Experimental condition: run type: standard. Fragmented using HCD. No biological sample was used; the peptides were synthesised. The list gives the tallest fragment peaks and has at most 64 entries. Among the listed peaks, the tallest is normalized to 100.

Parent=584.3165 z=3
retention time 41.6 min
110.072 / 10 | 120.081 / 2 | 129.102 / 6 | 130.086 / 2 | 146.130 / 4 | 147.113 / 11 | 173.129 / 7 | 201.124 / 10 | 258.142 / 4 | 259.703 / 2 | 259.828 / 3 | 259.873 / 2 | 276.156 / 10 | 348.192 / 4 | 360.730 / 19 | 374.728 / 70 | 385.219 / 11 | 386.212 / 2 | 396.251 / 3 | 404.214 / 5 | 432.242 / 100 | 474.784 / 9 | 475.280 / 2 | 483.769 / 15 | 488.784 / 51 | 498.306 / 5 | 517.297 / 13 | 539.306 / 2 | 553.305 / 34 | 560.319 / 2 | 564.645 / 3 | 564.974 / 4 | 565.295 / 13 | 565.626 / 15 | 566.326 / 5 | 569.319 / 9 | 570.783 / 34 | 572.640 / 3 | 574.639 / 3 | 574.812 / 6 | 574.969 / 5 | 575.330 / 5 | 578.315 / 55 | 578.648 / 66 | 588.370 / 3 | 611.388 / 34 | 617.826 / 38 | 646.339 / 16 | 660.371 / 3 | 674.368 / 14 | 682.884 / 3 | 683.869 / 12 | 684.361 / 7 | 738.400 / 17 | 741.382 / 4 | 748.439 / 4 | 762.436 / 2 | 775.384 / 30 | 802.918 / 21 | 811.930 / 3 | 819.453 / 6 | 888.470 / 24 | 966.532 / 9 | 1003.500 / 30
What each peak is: 110.072 -> imm(H); 129.102 -> y1-H2O; 130.086 -> y1-NH3; 147.113 -> y1; 258.142 -> y2-H2O; 276.156 -> y2; 374.728 -> b6^2+; 385.219 -> b3; 404.214 -> y3; 432.242 -> b7^2+; 488.784 -> b8^2+; 498.306 -> b4; 517.297 -> y4; 553.305 -> b9^2+; 570.783 -> y9^2+; 578.315 -> parent-H2O^3+; 578.648 -> parent-NH3^3+; 611.388 -> b5; 617.826 -> b10^2+; 646.339 -> y5; 674.368 -> b11^2+; 683.869 -> y11^2+; 738.400 -> b12^2+; 741.382 -> y12^2+; 775.384 -> y6; 802.918 -> b13^2+; 888.470 -> y7; 1003.500 -> y8
Peptide matches:
* IRDILHDLEEIQEK, probability 99%
Mods: none; Molecular formula: C76H127N21O26; Calculated monoisotopic mass: 1749.9261 Da; Bonds covered: 12 of 13; Observed mass: 1749.928 Da; Order not shown by the fragments: I1-R2